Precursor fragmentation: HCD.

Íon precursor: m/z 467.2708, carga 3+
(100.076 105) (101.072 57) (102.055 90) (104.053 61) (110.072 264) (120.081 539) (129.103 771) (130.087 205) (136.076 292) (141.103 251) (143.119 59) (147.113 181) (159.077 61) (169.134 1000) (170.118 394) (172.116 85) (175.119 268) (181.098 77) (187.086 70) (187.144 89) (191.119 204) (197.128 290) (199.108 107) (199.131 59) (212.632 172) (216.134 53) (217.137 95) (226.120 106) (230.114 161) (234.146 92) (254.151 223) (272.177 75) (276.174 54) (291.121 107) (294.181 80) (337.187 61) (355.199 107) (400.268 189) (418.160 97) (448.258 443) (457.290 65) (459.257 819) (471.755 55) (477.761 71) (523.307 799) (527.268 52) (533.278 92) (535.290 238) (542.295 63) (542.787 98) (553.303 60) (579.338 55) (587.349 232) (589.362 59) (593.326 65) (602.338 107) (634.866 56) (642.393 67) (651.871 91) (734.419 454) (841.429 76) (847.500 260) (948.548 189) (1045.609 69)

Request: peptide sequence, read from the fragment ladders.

The precursor ion (m/z 467.2708, charge 3+) has a neutral mass of 1398.791 Da.

y ladder, read from the C-terminal end, beginning with water plus a proton (19.018):
y1 147.113: +128.095 = K
y2 234.146: +87.033 = S
y4 459.257: +225.111 = possibly P + Q
y5 587.349: +128.092 = K
y6 734.419: +147.070 = F
y7 847.500: +113.081 = L/I
y8 948.548: +101.048 = T
y9 1045.609: +97.061 = P
MH+ minus the last y ion: 354.19 = an unresolved gap

With a proton (1.007) as the starting point, the b ladder from the N-terminus reads:
b2 197.128: +196.121 = possibly P + V
b3 254.151: +57.023 = G
b4 355.199: +101.048 = T
b6 553.303: +198.104 = possibly P + T

Combined: <196.121>GTPTLFK<225.111>SK. These steps give only the mass of each gap. Any L could be I.

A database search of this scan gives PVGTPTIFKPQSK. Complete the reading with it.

196.121 = PV (calculated 196.121)
225.111 = PQ (calculated 225.111)
The peptide's calculated mass is 1398.787 Da.

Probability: 0.99
Matched peaks:
101.072 imm Q
120.081 imm F
129.103 y1-H2O
130.087 y1-NH3
147.113 y1
159.077 internal GT
169.134 a2
181.098 internal TP-H2O
197.128 b2
199.108 internal TP
216.134 y2-H2O
226.120 internal PQ
234.146 y2
254.151 b3
294.181 y5++
337.187 b4-H2O
355.199 b4
459.257 y4
523.307 y9++
535.290 b6-H2O
553.303 b6
587.349 y5
593.326 y11-H2O++
602.338 y11++
651.871 y12++
734.419 y6
847.500 y7
948.548 y8
1045.609 y9